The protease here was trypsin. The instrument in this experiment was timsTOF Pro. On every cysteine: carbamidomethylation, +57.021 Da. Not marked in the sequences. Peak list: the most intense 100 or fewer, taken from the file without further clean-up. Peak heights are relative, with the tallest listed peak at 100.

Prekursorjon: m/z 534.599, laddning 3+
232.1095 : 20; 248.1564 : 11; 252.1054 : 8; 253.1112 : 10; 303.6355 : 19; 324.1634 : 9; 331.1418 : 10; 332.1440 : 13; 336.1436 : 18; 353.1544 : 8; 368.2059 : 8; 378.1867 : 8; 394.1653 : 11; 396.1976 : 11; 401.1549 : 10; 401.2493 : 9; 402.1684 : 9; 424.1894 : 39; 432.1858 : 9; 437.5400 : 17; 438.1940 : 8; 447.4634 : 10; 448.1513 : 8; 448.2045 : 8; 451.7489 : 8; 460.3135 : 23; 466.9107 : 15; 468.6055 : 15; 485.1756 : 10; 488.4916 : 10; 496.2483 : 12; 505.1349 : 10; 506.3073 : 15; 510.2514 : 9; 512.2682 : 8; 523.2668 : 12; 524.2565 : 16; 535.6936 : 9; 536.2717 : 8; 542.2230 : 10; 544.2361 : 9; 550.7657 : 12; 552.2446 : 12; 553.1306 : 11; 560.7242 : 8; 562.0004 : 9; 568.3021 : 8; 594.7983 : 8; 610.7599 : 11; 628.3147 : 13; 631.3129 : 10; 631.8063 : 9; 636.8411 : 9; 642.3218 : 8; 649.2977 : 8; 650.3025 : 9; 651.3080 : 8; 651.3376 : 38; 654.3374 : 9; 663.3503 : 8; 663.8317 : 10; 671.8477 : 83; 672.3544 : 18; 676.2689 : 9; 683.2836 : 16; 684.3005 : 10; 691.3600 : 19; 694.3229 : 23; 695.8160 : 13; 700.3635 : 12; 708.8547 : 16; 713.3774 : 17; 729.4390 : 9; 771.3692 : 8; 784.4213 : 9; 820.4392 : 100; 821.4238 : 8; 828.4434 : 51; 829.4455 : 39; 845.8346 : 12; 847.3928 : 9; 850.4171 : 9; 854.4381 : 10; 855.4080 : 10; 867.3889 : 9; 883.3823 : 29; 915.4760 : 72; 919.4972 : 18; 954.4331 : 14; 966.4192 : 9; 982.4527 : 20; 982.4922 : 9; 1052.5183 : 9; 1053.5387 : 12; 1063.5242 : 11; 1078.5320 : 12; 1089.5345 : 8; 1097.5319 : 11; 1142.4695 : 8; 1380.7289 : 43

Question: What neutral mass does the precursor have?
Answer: M = (m/z − 1.00728) × 3 = 1600.775 Da.

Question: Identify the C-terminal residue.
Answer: Lysine, K.

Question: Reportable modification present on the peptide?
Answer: No, nothing to report.

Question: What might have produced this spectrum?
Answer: CVATNHVGSSEVLTK
P(correct): 99%
Other possibilities: none

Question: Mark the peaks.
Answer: y2 = 248.1564, y4 = 460.3135, y8 = 820.4392, y9 = 919.4972, y13++ = 671.8477, b3 = 331.1418, b4 = 432.1858, b6 = 683.2836, b11 = 1142.4695, y9-NH3++ = 451.7489, y13-NH3++ = 663.3503, a2 = 232.1095, internal TNH = 353.1544, internal ATNH = 424.1894, y13++ isotope = 672.3544